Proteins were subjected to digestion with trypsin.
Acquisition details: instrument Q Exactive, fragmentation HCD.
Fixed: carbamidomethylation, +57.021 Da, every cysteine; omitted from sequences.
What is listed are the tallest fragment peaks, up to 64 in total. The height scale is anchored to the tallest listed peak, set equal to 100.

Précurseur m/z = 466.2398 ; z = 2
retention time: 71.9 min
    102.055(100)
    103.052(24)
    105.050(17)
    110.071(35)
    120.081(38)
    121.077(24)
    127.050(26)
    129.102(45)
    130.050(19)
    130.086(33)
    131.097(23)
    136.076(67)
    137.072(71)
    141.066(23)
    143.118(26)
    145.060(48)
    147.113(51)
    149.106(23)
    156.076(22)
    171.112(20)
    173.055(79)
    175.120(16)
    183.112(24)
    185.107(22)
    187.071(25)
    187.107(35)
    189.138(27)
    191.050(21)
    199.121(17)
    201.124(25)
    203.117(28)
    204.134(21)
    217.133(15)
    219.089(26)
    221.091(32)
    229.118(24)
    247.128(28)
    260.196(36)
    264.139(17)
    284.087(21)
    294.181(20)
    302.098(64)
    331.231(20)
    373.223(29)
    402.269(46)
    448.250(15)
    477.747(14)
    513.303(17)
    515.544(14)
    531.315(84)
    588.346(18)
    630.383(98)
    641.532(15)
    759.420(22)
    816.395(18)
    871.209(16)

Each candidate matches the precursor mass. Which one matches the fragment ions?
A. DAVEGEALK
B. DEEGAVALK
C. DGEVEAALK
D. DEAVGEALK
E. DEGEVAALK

DGEVEAALK, choice C.

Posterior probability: 99%
Peak labels: [(102.055, "Imm-E"), (129.102, "y1-H2O"), (130.086, "y1-NH3"), (145.060, "a2"), (147.113, "y1"), (173.055, "b2"), (260.196, "y2"), (284.087, "b3-H2O"), (302.098, "b3"), (331.231, "y3"), (402.269, "y4"), (513.303, "y5-H2O"), (531.315, "y5"), (630.383, "y6"), (759.420, "y7")]